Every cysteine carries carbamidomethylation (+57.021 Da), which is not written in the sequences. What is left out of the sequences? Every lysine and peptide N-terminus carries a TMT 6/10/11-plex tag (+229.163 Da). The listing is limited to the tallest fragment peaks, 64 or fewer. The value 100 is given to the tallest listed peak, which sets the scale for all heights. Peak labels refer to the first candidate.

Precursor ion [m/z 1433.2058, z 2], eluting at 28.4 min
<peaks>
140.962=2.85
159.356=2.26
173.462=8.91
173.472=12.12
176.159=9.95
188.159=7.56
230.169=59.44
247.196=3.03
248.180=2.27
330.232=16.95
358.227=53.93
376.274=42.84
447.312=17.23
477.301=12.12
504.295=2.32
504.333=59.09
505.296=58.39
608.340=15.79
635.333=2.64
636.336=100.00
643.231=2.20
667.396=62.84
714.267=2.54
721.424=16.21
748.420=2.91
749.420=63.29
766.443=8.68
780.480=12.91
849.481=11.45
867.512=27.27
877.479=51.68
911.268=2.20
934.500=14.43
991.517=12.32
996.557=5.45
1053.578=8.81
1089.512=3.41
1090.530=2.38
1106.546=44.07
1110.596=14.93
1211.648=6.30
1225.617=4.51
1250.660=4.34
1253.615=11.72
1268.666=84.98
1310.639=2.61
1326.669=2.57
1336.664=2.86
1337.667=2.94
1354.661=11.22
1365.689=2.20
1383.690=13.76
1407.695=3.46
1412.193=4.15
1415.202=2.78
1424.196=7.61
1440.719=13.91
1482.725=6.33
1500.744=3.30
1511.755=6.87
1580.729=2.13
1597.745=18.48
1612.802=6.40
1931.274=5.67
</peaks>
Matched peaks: 376.274 is y1 +K, 447.312 is y2 +A, 504.333 is y3 +G, 667.396 is y4 +Y, 780.480 is y5 +I, 867.512 is y6 +S, 996.557 is y7 +E, 1053.578 is y8 +G, 1110.596 is y9 +G, 1211.648 is y10 +T, 1268.666 is y11 +G, 1383.690 is y12 +N(deam), 1440.719 is y13 +G, 1511.755 is y14 +A, 1612.802 is y15 +T, 358.227 is b1 +Q, 505.296 is b2 +F, 636.336 is b3 +M, 749.420 is b4 +I, 877.479 is b5 +Q, 934.500 is b6 +G, 991.517 is b7 +G, 1106.546 is b8 +D, 1253.615 is b9 +F, 1354.661 is b10 +T, 1482.725 is b12 +AG, 1597.745 is b13 +N(deam), 1250.660 is y11-H2O, 1365.689 is y12-H2O, 1089.512 is b8-NH3, 1336.664 is b10-H2O, 1407.695 is b11-H2O, 1580.729 is b13-NH3, 330.232 is a1, 477.301 is a2, 608.340 is a3, 721.424 is a4, 849.481 is a5, 1225.617 is a9, 1326.669 is a10, 1424.196 is parent-H2O^2+, 230.169 is intact tag, 1337.667 is b10-H2O isotope
Proposed peptide: QFMIQGGDFTAGN(deam)GTGGESIYGAK (firm, 99%)
Calculated mass: 2864.4057 Da
Error: -3.0 ppm
Intensity explained: 91%
Bonds covered: 23 of 23
Precursor neutral mass: 2864.397 Da

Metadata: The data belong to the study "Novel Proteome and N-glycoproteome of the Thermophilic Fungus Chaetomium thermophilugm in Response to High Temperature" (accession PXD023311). The sample under study is from Thermochaetoides thermophila. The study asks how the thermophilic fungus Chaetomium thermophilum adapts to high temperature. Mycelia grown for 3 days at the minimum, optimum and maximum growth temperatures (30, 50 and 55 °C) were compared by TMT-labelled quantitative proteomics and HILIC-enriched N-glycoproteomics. Digestion of the proteins employed trypsin. Acquired on Q Exactive Plus with HCD.